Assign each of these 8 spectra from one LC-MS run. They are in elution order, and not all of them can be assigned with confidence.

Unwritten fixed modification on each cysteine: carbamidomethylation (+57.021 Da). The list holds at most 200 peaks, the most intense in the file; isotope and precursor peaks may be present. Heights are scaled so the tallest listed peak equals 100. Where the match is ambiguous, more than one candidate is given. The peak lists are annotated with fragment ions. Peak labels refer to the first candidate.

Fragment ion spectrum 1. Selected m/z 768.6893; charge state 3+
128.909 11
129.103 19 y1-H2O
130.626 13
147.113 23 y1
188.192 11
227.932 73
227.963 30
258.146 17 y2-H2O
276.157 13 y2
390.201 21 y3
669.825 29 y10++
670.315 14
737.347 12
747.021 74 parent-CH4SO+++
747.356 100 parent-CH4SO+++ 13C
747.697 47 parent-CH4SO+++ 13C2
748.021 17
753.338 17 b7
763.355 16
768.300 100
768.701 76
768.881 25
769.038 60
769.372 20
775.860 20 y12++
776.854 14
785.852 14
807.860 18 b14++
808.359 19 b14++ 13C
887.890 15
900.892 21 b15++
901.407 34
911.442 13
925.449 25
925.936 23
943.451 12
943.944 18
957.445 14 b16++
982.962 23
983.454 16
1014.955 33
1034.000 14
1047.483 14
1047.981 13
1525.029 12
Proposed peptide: RYTM(ox)GGAPDYDRSQWLNEK selected as M+1 - strong, 90%
Elemental formula: C99H147N29O33S
Calculated monoisotopic mass: 2302.0437 Da
From protein: Glutathione S-transferase (LOC101705794, G5BQX2)
Order not shown by the fragments: R1-A7, P8-D9, Y10-Q14

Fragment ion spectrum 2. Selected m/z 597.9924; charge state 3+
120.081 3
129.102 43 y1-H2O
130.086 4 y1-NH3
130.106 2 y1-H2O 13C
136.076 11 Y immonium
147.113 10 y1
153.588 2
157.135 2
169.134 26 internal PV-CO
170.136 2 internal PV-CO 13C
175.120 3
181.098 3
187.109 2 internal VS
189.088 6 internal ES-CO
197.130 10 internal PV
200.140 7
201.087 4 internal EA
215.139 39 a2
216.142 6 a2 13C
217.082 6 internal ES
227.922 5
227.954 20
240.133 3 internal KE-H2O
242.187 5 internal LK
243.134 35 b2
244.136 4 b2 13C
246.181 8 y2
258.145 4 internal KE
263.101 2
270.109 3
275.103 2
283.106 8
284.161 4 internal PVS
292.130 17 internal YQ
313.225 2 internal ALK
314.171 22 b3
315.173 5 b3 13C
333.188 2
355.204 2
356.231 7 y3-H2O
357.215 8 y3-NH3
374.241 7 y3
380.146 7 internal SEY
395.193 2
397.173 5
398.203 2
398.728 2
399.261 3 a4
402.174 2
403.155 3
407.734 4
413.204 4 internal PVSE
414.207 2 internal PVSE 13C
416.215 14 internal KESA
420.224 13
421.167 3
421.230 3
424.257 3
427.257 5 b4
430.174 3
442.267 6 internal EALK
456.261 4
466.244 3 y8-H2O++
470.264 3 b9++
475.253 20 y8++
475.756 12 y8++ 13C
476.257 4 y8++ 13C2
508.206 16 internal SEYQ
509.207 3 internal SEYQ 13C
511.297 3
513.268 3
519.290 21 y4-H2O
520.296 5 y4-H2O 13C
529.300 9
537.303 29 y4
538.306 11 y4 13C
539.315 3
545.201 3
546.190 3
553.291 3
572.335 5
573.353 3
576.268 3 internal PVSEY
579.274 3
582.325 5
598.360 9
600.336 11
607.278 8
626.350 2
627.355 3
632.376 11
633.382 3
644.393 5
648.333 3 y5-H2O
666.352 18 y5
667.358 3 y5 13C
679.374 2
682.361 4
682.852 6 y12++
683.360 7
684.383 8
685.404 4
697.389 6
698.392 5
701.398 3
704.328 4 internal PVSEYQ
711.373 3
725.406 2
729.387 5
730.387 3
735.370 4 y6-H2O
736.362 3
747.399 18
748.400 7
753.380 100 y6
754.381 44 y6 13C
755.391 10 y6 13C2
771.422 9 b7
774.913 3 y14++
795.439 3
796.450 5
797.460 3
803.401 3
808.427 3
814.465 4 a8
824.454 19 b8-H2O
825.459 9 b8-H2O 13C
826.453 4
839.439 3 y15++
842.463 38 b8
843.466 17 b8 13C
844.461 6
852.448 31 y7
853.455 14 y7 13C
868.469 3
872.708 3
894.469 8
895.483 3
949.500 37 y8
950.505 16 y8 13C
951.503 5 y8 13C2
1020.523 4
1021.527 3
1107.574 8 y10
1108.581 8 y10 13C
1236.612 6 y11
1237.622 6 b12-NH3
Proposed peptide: LEALKESAPVSEYQVK selected as M+1 - very strong, 99%
Elemental formula: C80H131N19O27
Calculated monoisotopic mass: 1789.9462 Da
From protein: Apolipoprotein A-I (Apoa1, G5BQH5)
Order not shown by the fragments: none

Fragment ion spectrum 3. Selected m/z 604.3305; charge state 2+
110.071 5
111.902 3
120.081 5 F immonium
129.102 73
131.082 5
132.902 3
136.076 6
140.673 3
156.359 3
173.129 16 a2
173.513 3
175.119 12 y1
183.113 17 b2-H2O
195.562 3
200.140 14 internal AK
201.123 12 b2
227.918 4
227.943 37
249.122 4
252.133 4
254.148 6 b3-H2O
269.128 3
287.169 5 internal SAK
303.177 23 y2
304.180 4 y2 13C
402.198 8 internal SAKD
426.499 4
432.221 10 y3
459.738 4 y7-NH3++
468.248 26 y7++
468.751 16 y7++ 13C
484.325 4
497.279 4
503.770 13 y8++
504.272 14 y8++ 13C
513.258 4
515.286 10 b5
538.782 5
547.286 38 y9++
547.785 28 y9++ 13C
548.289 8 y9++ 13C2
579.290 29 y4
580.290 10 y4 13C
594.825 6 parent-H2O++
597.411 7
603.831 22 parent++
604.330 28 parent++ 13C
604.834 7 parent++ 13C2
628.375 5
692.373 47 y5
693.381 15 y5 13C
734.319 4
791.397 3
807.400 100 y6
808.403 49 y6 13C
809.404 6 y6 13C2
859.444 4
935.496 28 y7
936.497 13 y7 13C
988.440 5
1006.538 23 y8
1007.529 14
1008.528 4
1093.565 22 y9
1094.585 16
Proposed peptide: ISAKDLFEQR selected as M+1 - very strong, 99%
Elemental formula: C53H87N15O17
Calculated monoisotopic mass: 1205.6404 Da
Order not shown by the fragments: none

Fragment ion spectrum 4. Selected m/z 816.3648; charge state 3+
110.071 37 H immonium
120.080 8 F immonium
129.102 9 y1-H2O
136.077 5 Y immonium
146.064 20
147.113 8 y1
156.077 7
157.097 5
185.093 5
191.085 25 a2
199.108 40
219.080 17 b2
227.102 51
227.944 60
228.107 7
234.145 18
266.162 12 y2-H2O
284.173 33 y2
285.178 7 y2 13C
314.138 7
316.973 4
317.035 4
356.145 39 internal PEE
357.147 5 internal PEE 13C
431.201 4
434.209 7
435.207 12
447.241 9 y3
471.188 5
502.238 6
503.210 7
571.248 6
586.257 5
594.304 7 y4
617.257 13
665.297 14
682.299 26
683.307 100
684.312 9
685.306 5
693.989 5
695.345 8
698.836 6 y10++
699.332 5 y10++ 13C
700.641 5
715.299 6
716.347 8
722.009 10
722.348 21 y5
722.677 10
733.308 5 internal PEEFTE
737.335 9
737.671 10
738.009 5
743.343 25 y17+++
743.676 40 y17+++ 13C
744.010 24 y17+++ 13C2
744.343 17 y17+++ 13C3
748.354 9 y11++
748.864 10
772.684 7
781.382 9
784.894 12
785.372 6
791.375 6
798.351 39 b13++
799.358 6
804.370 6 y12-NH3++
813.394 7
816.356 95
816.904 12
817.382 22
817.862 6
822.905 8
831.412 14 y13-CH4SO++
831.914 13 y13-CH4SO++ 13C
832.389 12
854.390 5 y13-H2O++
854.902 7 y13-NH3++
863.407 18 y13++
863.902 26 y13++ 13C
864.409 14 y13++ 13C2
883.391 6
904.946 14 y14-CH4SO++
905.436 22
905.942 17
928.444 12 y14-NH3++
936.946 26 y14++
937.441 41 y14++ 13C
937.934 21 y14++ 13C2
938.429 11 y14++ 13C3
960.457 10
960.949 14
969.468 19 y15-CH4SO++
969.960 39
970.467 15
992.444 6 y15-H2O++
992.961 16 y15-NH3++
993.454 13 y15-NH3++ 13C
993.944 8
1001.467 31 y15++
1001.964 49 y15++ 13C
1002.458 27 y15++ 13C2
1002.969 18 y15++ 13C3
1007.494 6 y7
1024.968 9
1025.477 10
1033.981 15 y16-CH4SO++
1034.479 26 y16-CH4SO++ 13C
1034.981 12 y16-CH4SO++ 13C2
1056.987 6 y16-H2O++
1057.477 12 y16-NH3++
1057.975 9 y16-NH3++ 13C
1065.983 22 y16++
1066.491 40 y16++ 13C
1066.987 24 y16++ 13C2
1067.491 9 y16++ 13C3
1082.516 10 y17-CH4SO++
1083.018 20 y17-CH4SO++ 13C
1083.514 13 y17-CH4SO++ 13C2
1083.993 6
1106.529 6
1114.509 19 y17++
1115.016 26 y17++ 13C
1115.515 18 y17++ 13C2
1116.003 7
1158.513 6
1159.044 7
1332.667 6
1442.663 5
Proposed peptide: MSPEEFTEVM(ox)NQREQFYHK selected as M+1 - very strong, 99%
Elemental formula: C106H156N28O35S2
Calculated monoisotopic mass: 2445.0729 Da
From protein: Hydroxymethylglutaryl-CoA synthase (HMGCS2, G5BV18)
Order not shown by the fragments: M1-S2, T7-E8, M10-Q12

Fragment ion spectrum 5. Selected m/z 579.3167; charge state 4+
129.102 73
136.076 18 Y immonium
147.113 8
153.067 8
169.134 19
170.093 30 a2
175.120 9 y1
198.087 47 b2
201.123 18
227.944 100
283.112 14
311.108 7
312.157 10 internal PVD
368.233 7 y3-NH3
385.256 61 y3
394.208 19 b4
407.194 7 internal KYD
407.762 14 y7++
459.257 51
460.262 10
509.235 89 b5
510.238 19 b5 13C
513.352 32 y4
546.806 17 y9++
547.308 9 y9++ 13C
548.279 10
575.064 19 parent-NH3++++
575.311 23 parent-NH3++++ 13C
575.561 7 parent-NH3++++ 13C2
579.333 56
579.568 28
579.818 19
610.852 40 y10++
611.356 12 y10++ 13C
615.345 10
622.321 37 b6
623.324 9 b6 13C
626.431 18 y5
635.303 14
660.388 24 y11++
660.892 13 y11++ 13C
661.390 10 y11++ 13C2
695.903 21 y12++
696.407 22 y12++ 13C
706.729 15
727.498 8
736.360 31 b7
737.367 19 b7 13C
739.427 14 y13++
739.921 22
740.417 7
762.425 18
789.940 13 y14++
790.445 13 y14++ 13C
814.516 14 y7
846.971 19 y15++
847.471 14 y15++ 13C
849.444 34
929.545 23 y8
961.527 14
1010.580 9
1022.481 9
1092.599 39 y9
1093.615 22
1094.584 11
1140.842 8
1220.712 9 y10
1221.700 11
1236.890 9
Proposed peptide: QS(-h2o)PVDINTSAVKYDSTLKPLR - weak, 50%; alternatively QSPVD(-h2o)INTSAVKYDSTLKPLR - very weak, 35%; alternatively another sequence or form - very weak, 15%

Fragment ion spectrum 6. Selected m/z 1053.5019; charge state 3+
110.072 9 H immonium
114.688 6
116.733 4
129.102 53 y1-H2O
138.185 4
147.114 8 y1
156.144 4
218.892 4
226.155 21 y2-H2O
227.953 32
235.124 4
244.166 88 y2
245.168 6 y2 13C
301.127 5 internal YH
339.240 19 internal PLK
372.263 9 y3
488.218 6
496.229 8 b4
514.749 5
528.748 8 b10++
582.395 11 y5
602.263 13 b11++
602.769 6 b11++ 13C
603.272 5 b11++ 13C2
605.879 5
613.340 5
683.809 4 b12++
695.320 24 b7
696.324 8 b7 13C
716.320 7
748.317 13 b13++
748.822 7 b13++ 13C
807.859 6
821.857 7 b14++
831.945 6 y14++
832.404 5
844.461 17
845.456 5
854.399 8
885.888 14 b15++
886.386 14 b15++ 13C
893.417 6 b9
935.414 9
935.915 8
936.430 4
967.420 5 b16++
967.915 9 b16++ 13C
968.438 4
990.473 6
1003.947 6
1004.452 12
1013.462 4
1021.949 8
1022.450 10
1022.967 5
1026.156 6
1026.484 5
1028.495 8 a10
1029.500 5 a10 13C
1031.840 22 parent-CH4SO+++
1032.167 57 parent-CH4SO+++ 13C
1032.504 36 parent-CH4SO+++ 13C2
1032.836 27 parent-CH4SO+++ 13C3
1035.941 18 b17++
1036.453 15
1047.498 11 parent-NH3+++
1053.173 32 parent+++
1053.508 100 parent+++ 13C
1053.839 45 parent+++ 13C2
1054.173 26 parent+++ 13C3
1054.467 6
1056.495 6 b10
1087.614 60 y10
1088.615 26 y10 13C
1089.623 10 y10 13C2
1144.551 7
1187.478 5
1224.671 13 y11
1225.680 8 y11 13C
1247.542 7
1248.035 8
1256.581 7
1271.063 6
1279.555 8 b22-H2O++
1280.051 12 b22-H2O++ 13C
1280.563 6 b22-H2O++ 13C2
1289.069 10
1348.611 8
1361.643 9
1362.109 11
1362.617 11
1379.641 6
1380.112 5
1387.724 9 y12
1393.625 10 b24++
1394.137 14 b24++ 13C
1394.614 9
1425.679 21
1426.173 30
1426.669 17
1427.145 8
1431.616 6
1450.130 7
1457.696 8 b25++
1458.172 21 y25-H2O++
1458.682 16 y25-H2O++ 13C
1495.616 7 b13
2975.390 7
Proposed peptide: SHRDAGAPTYM(ox)YEFQYHPSFSSPLKPK selected as M+1 - very strong, 99%
Elemental formula: C144H205N37O42S
Calculated monoisotopic mass: 3156.4764 Da
From protein: Carboxylic ester hydrolase (CES1, A0A0P6J660)
Order not shown by the fragments: S1-D4, A5-A7, P8-T9, P18-S22, P23-L24

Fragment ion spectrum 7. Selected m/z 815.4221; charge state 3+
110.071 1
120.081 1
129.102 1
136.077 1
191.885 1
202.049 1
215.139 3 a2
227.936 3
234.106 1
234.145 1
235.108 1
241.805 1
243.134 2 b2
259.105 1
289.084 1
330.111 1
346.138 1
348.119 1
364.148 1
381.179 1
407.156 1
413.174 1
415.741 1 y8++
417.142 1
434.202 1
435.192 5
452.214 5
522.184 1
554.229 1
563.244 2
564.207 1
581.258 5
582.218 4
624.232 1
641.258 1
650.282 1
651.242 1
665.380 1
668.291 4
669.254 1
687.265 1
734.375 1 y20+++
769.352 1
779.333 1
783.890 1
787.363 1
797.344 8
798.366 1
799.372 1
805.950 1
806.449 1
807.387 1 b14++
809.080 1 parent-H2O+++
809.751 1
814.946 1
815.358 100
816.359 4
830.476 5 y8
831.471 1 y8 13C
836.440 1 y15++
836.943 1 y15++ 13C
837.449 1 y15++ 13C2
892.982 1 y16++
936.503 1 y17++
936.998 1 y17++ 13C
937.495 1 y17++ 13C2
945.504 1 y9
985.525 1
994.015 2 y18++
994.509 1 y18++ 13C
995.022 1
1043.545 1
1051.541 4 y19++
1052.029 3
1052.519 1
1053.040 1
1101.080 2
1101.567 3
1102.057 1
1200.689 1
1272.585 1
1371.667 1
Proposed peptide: ELVDDSINNVRKDDPTLLSSGR selected as M+1 - strong, 90%
Elemental formula: C101H171N31O39
Calculated monoisotopic mass: 2442.2350 Da
Order not shown by the fragments: E1-L2, N8-D13, P15-R22

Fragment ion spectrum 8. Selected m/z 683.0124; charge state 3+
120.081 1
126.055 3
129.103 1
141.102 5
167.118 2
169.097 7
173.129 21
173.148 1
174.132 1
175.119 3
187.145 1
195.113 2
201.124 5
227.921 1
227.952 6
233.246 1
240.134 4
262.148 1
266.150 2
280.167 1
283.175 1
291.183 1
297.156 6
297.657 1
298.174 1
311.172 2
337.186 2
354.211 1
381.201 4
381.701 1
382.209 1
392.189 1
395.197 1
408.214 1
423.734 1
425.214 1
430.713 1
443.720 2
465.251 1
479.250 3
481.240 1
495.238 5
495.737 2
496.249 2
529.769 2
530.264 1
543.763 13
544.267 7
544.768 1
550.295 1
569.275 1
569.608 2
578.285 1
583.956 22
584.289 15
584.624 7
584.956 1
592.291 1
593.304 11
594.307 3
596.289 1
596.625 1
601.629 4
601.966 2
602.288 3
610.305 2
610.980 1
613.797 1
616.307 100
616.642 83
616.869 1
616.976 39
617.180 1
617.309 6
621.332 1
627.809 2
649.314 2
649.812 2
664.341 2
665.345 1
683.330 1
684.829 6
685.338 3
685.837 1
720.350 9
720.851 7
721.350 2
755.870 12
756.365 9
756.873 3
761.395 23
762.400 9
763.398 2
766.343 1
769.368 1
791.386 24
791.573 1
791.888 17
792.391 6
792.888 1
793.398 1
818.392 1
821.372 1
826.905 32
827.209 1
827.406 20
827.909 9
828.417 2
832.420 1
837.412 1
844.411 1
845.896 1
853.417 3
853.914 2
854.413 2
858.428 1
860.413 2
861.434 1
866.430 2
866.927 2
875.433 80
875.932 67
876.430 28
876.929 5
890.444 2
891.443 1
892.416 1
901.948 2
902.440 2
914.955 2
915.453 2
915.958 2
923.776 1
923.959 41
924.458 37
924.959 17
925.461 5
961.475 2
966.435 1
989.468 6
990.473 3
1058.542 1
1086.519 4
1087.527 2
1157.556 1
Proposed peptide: unassigned

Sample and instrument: Organisms in this study: Mus musculus and Heterocephalus glaber. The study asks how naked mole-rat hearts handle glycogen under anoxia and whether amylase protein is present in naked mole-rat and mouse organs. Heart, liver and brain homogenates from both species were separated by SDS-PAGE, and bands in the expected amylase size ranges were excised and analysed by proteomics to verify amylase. Conditions of this sample: extract: in-gel tryptic digest. Proteolytic enzyme: trypsin. Data were collected with HCD fragmentation on Orbitrap Exploris 480.